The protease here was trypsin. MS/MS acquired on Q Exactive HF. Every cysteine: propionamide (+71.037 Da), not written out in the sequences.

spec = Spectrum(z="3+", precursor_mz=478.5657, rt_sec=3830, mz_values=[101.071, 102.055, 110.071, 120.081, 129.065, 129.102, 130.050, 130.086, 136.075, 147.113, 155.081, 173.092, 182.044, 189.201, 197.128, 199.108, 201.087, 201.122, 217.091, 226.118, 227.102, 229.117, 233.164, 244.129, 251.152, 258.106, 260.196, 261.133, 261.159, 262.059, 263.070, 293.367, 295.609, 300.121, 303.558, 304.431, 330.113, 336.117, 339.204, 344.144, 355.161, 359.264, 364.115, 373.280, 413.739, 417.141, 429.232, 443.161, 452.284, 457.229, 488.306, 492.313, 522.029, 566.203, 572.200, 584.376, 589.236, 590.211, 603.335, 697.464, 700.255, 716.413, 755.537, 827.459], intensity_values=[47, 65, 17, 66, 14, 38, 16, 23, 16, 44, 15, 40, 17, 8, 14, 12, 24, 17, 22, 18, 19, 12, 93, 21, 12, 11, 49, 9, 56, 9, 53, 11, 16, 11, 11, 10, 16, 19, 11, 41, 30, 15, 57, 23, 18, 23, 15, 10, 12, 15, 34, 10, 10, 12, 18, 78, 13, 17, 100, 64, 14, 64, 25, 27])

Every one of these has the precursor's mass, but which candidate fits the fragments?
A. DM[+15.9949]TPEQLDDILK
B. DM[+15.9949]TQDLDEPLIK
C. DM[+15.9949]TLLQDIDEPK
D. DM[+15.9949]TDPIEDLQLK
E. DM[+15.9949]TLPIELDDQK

Answer: A

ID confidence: 99%
Explained peaks: 147.113 is y1 | 260.196 is y2 | 373.280 is y3 | 488.306 is y4 | 603.335 is y5 | 716.413 is y6 | 263.070 is b2 | 364.115 is b3 | 590.211 is b5 | 129.102 is y1-H2O | 130.086 is y1-NH3 | 413.739 is y7-H2O²⁺ | 443.161 is b4-H2O | 572.200 is b5-H2O | 700.255 is b6-H2O | 336.117 is a3 | 457.229 is precursor-CH4SO³⁺ | 344.144 is int. LDD | 355.161 is int. PEQ | 101.071 is immonium Q | 102.055 is immonium E